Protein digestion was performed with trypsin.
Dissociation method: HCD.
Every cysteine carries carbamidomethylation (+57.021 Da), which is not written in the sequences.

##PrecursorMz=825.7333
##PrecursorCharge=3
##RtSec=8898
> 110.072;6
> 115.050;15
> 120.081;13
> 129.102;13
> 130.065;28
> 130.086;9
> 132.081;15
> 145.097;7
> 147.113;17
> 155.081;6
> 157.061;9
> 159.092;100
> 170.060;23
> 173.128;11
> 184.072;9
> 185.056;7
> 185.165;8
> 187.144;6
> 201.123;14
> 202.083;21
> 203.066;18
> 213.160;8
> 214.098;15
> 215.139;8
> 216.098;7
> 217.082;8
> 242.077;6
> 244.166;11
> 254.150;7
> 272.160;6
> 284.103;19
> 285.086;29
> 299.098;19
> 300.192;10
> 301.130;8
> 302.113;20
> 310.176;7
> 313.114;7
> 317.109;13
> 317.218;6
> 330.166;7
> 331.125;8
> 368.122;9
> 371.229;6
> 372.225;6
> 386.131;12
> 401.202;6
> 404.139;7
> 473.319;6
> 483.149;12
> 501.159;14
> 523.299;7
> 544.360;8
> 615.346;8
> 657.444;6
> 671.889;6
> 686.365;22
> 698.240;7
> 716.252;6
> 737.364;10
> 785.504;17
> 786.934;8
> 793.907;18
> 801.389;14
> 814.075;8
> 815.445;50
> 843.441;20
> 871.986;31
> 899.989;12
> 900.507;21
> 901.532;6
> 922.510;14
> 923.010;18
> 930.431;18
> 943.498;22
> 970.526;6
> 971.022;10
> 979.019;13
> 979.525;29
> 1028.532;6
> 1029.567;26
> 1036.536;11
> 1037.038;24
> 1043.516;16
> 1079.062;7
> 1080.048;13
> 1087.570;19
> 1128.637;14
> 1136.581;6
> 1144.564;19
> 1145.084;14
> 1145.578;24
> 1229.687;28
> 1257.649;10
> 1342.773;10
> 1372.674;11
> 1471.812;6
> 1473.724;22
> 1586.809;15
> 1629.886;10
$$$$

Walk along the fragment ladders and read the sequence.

The 3+ precursor ion, m/z 825.7333, has neutral mass 2474.178 Da.

Reading the y ions from the C-terminus, with water plus a proton (19.018) as the start:
y1 147.113: +128.095 = K
y2 310.176: +163.063 = Y
y4 523.299: +213.123 = a gap (could be G + R, or N + V, in either order)
y5 686.365: +163.066 = Y
y6 801.389: +115.024 = D
y7 930.431: +129.042 = E
y8 1043.516: +113.085 = L/I
y9 1144.564: +101.048 = T
y10 1257.649: +113.085 = L/I
y11 1372.674: +115.025 = D
y12 1473.724: +101.050 = T
y13 1586.809: +113.085 = L/I
Delta (MH+ - last y): 888.38 = residues left unassigned

The b series goes from the N-terminus, and its starting value is a proton (1.007):
b ion 115.050: +114.043 = possibly N, or G + G
b ion 202.083: +87.033 = S
b ion 317.109: +115.026 = D
b ion 404.139: +87.030 = S

Across the two ladders, b 404.139 to the complement of y 1586.809: 485.24 = residues left unassigned

The steps fix (114.043 Da)SDS(485.24 Da)LTDLTLEDY(213.123 Da)YK, where a mass stands for residues that they leave open. Any L could be I.

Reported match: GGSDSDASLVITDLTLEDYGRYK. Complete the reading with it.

114.043 = GG (calculated 114.043)
485.24 = DASLV (calculated 485.249)
213.123 = GR (calculated 213.123)
Calculated mass 2474.181 Da; observed 2474.178 Da.

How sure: very strong, 99%
Fragment ions: y17^2 13C = 979.525, y18^2 13C = 1037.038, y16^2 = 943.498, y12 = 1473.724, y5 = 686.365, b3 = 202.083, y14^2 = 843.441, b4-18 = 299.098, y9 = 1144.564, y13^2 = 793.907, y7 = 930.431, y1 = 147.113, y8 = 1043.516, y13 = 1586.809, b2 = 115.050, b6-18 = 501.159, y6 = 801.389, b4 = 317.109, y1-18 = 129.102, y19^2 = 1080.048, y17^2 = 979.019, b5-18 = 386.131, y15^2 = 899.989, y11 = 1372.674, y18^2 = 1036.536, y10 = 1257.649, y12^2 = 737.364, int. SLV = 300.192, b3-18 = 184.072, y1-17 = 130.086, y4 = 523.299, y2 = 310.176, int. ITD = 330.166, int. ASL-18 = 254.150, b5 = 404.139, int. ASLV = 371.229, int. ASL = 272.160, y6^2 = 401.202
Looks chimeric with: WNTDNTLGTEITVEDQLARGLK/3 at m/z 825.42, with b2 = 301.130, y3 = 317.218, y4 = 473.319, y5 = 544.360, y6 = 657.444, y7 = 785.504, y9 = 1029.567, y10 = 1128.637, y11 = 1229.687, y12 = 1342.773, y13 = 1471.812, y15 = 1629.886